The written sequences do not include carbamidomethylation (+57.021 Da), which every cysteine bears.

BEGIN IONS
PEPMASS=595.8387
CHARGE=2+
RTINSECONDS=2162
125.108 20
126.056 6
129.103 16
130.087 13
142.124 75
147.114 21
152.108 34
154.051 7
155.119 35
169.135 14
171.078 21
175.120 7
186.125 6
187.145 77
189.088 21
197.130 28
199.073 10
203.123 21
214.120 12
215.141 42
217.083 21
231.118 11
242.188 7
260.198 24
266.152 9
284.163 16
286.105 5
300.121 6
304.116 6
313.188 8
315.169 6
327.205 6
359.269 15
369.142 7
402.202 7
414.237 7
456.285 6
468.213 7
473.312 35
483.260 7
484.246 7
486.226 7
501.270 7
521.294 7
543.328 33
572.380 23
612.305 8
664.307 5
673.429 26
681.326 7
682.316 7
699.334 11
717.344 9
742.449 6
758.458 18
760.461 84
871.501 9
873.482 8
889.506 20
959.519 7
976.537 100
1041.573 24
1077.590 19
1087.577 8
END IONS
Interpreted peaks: 147.114 y(1) +K, 260.198 y(2) +L, 359.269 y(3) +V, 473.312 y(4) +N, 572.380 y(5) +V, 673.429 y(6) +T, 760.461 y(7) +S, 889.506 y(8) +E, 976.537 y(9) +S, 1077.590 y(10) +T, 215.141 b(2) +LT, 129.103 y(1)-H2O, 130.087 y(1)-NH3, 242.188 y(2)-H2O, 456.285 y(4)-NH3, 742.449 y(7)-H2O, 871.501 y(8)-H2O, 959.519 y(9)-NH3, 197.130 b(2)-H2O, 284.163 b(3)-H2O, 187.145 a(2), 171.078 internal TS-H2O, 186.125 internal VN-CO, 189.088 internal TS, 199.073 internal SE-H2O, 214.120 internal VN, 217.083 internal SE, 286.105 internal SES-H2O, 304.116 internal SES, 313.188 internal VNV, 315.169 internal TVN, 327.205 internal NVL, 402.202 internal STVN, 414.237 internal TVNV
Suggested sequence: LTSESTVNVLK
Confidence in the match: 0.99
Next best: none found
Mods: none
Mass error: +6.2 ppm
Bond coverage: 10 of 10
Stretches of unproven order: none

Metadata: Source species: Homo sapiens. The data were collected using HCD fragmentation.